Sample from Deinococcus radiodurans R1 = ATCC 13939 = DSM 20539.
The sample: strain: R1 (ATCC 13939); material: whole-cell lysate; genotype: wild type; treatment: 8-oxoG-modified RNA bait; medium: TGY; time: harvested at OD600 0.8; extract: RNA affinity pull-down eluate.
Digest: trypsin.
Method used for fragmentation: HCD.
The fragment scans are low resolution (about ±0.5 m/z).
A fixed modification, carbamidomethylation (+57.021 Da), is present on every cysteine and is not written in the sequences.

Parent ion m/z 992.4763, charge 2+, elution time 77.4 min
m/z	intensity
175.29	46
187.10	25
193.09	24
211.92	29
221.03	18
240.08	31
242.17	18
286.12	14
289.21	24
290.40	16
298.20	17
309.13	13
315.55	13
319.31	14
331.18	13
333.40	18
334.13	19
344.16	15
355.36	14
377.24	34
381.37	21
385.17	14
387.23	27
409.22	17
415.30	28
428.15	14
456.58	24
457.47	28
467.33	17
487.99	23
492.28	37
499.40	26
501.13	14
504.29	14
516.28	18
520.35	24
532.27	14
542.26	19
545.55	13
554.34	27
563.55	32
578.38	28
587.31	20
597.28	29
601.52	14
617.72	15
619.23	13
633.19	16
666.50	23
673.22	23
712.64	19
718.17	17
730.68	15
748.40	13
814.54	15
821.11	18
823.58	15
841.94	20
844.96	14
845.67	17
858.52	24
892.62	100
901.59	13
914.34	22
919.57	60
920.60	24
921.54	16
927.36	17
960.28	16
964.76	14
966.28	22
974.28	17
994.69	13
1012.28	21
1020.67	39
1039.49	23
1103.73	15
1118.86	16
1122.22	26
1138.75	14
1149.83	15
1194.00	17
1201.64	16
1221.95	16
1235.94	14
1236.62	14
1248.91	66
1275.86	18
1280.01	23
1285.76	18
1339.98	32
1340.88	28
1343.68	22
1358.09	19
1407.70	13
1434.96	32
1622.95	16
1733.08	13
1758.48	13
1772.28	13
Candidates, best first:
1. EWSFGEVEKPETINYR 98%
PTMs: none | Elemental formula: C90H130N22O29 | Theoretical neutral mass: 1982.9374 Da | Precursor mass error: +0.3 ppm | Matched intensity: 17% | Backbone bonds with an ion: 7 of 15 | Organism: Deinococcus radiodurans | Precursor neutral mass: 1982.938 Da | Stretches of unproven order: E1-F4, G5-E6, P10-E11, T12-Y15
Identified fragments: y1 = 175.29, y5 = 666.50, y7 = 892.62, y8 = 1020.67, y9 = 1149.83, y10 = 1248.91, y12 = 1434.96, y12++ = 718.17, b2-H2O = 298.20, b4-H2O = 532.27